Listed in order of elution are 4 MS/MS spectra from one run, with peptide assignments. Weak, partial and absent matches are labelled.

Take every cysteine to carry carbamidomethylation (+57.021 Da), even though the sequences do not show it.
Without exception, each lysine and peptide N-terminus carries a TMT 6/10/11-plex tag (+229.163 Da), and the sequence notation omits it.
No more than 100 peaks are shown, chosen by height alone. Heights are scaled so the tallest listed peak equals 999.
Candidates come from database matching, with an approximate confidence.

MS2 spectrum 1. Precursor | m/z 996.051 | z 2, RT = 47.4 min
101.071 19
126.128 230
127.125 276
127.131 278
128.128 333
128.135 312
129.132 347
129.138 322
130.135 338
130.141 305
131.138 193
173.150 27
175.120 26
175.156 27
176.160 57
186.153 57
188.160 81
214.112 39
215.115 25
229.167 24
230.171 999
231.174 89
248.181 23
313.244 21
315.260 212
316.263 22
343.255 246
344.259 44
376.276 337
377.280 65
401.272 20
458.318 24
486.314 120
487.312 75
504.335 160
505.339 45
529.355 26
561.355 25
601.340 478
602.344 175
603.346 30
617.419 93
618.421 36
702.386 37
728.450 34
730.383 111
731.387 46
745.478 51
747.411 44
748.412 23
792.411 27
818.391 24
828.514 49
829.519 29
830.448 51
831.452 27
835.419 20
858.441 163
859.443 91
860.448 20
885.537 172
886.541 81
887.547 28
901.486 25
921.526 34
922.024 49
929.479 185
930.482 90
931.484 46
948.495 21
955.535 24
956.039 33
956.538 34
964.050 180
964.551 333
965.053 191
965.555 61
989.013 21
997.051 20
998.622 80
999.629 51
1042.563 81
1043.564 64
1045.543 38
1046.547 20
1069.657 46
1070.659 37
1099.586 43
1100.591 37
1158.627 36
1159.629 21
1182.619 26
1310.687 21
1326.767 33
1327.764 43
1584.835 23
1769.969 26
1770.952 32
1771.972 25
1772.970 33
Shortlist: {"IE(+14.02)DEQALGM(+15.99)QLQK": "90%"}
Modified residues: methylation on E2 and oxidation on M9
Matched intensity: 88%
Bond coverage: 12 of 12
Order not shown by the fragments: none
Peak identities:
ion	m/z
y1+ +K	376.28
y2+ +Q	504.34
y3+ +L	617.42
y4+ +Q	745.48
b1+ +I	343.26
b2+ +E(+14.02)	486.31
b3+ +D	601.34
b4+ +E	730.38
b5+ +Q	858.44
b6+ +A	929.48
b7+ +L	1042.56
b8+ +G	1099.59
y4-NH3+	728.45
y5-CH4SO+	828.51
y6-CH4SO+	885.54
y7-CH4SO+	998.62
y8-CH4SO+	1069.66
y10-CH4SO+	1326.77
y12-CH4SO+	1584.84
b9-CH4SO+	1182.62
b10-CH4SO+	1310.69
a1+	315.26
a2+	458.32
a4+	702.39
a5+	830.45
a6+	901.49
prec-CH4SO++	964.05
Q immonium	101.07
tag ion	230.17
tag reporter	126.13
tag reporter	127.13
tag reporter	127.13
tag reporter	128.13
tag reporter	128.14
tag reporter	129.13
tag reporter	129.14
tag reporter	130.14
tag reporter	130.14
tag reporter	131.14
tag ion isotope	231.17
a1+ isotope	316.26
b1+ isotope	344.26
y1+ isotope	377.28
y2+ isotope	505.34
b3+ isotope	602.34
b3+ 2nd isotope	603.35
y3+ isotope	618.42
b4+ isotope	731.39
y5-CH4SO+ isotope	829.52
a5+ isotope	831.45
b5+ isotope	859.44
b5+ 2nd isotope	860.45
y6-CH4SO+ isotope	886.54
y6-CH4SO+ 2nd isotope	887.55
b6+ isotope	930.48
b6+ 2nd isotope	931.48
prec-CH4SO++ isotope	964.55
prec-CH4SO++ 2nd isotope	965.05
prec-CH4SO++ 3rd isotope	965.56
y7-CH4SO+ isotope	999.63
b7+ isotope	1043.56
y8-CH4SO+ isotope	1070.66
b8+ isotope	1100.59
y10-CH4SO+ isotope	1327.76

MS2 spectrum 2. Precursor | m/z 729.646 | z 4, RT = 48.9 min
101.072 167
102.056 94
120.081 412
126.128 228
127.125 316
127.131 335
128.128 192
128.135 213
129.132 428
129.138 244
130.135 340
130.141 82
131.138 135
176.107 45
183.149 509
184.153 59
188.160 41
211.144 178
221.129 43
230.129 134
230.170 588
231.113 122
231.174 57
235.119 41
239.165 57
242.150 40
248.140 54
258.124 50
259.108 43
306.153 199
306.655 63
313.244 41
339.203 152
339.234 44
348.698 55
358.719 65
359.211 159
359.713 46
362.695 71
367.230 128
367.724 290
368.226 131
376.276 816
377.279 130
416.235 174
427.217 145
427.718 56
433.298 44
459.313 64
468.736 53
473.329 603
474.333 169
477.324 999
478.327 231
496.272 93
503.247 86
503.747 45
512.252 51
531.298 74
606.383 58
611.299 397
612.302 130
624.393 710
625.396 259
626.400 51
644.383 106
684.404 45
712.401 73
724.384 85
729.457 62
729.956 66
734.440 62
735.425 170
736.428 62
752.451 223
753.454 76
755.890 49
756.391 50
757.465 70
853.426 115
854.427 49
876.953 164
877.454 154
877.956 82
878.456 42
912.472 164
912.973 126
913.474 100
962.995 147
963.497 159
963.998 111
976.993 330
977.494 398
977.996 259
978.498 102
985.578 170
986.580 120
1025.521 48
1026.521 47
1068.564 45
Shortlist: {"HEDLETSAELRIEAEPIQFTK as its M+1 isotope": "99%"}
Modified residues: only the fixed ones
Matched intensity: 79%
Bond coverage: 14 of 20
Protein: Titin (Ttn, A2ASS6)
Order not shown by the fragments: T6-R11, I12-E13
Peak identities:
ion	m/z
y1+ +K	376.28
y2+ +T	477.32
y2++	239.17
y3+ +F	624.39
y4+ +Q	752.45
b1+ +H	367.23
b2+ +E	496.27
b3+ +D	611.30
b3++	306.15
b4+ +L	724.38
b4++	362.70
b5+ +E	853.43
b5++	427.22
b11++	755.89
b13++ +IE	876.95
b14++ +A	912.47
b15++ +E	976.99
b16++ +P	1025.52
y2-H2O+	459.31
y3-H2O+	606.38
y4-H2O+	734.44
y4-NH3+	735.43
y4-H2O++	367.72
b6-H2O++	468.74
b7-H2O++	512.25
a1+	339.23
internal PI-CO	183.15
internal PI	211.14
internal IQ	242.15
internal PIQ	339.20
Q immonium	101.07
E immonium	102.06
F immonium	120.08
tag ion	230.17
tag reporter	126.13
tag reporter	127.13
tag reporter	127.13
tag reporter	128.13
tag reporter	128.14
tag reporter	129.13
tag reporter	129.14
tag reporter	130.14
tag reporter	130.14
tag reporter	131.14
internal PI-CO isotope	184.15
tag ion isotope	231.17
b3++ isotope	306.66
y4-H2O++ isotope	368.23
y1+ isotope	377.28
b5++ isotope	427.72
y2+ isotope	478.33
b3+ isotope	612.30
y3+ isotope	625.40
y3+ 2nd isotope	626.40
y4-NH3+ isotope	736.43
y4+ isotope	753.45
b11++ isotope	756.39
b5+ isotope	854.43
b13++ isotope	877.45
b13++ 2nd isotope	877.96
b13++ 3rd isotope	878.46
b14++ isotope	912.97
b14++ 2nd isotope	913.47
b15++ isotope	977.49
b15++ 2nd isotope	978.00
b15++ 3rd isotope	978.50

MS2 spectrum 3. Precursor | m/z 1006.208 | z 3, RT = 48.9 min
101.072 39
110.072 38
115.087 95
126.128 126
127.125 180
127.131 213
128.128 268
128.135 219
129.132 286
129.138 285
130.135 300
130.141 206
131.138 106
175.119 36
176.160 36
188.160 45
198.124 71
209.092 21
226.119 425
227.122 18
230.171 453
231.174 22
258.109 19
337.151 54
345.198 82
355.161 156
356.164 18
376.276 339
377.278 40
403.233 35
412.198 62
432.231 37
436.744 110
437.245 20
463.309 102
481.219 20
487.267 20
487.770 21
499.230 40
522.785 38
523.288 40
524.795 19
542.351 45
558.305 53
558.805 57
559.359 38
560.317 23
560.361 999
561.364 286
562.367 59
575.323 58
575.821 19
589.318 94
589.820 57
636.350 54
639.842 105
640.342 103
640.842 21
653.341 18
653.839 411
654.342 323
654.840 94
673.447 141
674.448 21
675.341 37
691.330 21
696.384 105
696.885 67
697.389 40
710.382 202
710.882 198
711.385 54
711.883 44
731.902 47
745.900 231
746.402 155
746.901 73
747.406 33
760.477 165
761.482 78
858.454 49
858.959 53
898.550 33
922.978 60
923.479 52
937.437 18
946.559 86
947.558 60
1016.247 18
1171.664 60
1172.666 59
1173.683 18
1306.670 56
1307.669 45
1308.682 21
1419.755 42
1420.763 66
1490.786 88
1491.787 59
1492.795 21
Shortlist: {"DSMQKEELAPQEPQWSLPSK as its M+1 isotope": "99%"}
Modified residues: only the fixed ones
Matched intensity: 85%
Bond coverage: 16 of 19
Protein: MAP7 domain-containing protein 1 (Map7d1, A2AJI0)
Order not shown by the fragments: M3-Q4, P10-Q11, P13-Q14
Peak identities:
ion	m/z
y1+ +K	376.28
y2+ +S	463.31
y3+ +P	560.36
y4+ +L	673.45
y5+ +S	760.48
y6+ +W	946.56
y8+ +PQ	1171.66
b1+ +D	345.20
b2+ +S	432.23
b4+ +MQ	691.33
b5++ +K	524.80
b6++ +E	589.32
b7+ +E	1306.67
b7++	653.84
b8+ +L	1419.76
b8++	710.38
b9+ +A	1490.79
b9++	745.90
b11++ +PQ	858.45
b12++ +E	922.98
y3-H2O+	542.35
internal PQ-CO	198.12
internal PQ	226.12
internal QE	258.11
internal PQE-H2O	337.15
internal PQE	355.16
internal PQW	412.20
internal PQWS	499.23
Q immonium	101.07
tag ion	230.17
tag reporter	126.13
tag reporter	127.13
tag reporter	127.13
tag reporter	128.13
tag reporter	128.14
tag reporter	129.13
tag reporter	129.14
tag reporter	130.14
tag reporter	130.14
tag reporter	131.14
internal PQ isotope	227.12
tag ion isotope	231.17
internal PQE isotope	356.16
y1+ isotope	377.28
y3+ isotope	561.36
y3+ 2nd isotope	562.37
b6++ isotope	589.82
b7++ isotope	654.34
b7++ 2nd isotope	654.84
y4+ isotope	674.45
b8++ isotope	710.88
b8++ 2nd isotope	711.39
b8++ 3rd isotope	711.88
b9++ isotope	746.40
b9++ 2nd isotope	746.90
b9++ 3rd isotope	747.41
y5+ isotope	761.48
b11++ isotope	858.96
b12++ isotope	923.48
y6+ isotope	947.56
y8+ isotope	1172.67
b7+ isotope	1307.67
b7+ 2nd isotope	1308.68
b8+ isotope	1420.76
b9+ isotope	1491.79
b9+ 2nd isotope	1492.80

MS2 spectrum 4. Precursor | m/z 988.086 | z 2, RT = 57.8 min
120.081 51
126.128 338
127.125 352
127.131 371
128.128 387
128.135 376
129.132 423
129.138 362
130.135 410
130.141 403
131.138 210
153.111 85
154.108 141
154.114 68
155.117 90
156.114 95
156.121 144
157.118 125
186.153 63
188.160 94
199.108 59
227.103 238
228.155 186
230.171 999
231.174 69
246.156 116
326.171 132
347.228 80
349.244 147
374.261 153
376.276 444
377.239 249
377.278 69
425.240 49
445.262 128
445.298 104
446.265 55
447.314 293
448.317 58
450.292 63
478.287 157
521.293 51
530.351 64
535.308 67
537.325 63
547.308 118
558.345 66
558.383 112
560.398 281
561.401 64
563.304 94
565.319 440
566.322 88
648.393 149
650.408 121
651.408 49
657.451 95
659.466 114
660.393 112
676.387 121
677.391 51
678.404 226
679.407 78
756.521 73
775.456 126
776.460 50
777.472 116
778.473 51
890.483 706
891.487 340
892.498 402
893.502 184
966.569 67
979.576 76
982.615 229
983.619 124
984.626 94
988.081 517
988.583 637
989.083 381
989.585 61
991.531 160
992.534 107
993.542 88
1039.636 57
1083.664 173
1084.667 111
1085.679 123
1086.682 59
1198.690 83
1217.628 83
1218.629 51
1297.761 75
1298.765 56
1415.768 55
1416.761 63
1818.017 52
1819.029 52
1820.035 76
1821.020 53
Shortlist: {"YT(-18.01)SIVDTPEVVLAK": "45%", "YTS(-18.01)IVDTPEVVLAK": "15%"}
The peaks do not settle the modification site.
Peak identities for the leading candidate:
ion	m/z
y1+ +K	376.28
y2+ +A	447.31
y3+ +L	560.40
y4+ +V	659.47
y8+	1085.68
b3+ +YT(-18.01)S	563.30
b4+ +I	676.39
b5+ +V	775.46
b6+ +D	890.48
b7+ +T	991.53
b9+ +PE	1217.63
b11+ +VV	1415.77
a3+	535.31
a4+	648.39
prec-NH3++	979.58
prec++	988.08
internal PEV	326.17
internal PEVV	425.24
tag ion	230.17
tag reporter	126.13
tag reporter	127.13
tag reporter	127.13
tag reporter	128.13
tag reporter	128.14
tag reporter	129.13
tag reporter	129.14
tag reporter	130.14
tag reporter	130.14
tag reporter	131.14
tag ion isotope	231.17
y1+ isotope	377.28
y2+ isotope	448.32
y3+ isotope	561.40
b4+ isotope	677.39
b5+ isotope	776.46
b6+ isotope	891.49
prec++ isotope	988.58
prec++ 2nd isotope	989.08
prec++ 3rd isotope	989.59
b7+ isotope	992.53
b7+ 2nd isotope	993.54
y8+ isotope	1086.68
b9+ isotope	1218.63
b11+ isotope	1416.76

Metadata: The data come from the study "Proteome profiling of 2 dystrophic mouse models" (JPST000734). The biological material was derived from Mus musculus. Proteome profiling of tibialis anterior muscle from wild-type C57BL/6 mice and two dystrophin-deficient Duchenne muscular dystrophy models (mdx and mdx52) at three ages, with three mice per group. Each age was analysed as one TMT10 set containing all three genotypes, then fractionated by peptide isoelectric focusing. The peptides result from digestion with trypsin. Note that the data were acquired on Q Exactive with HCD fragmentation.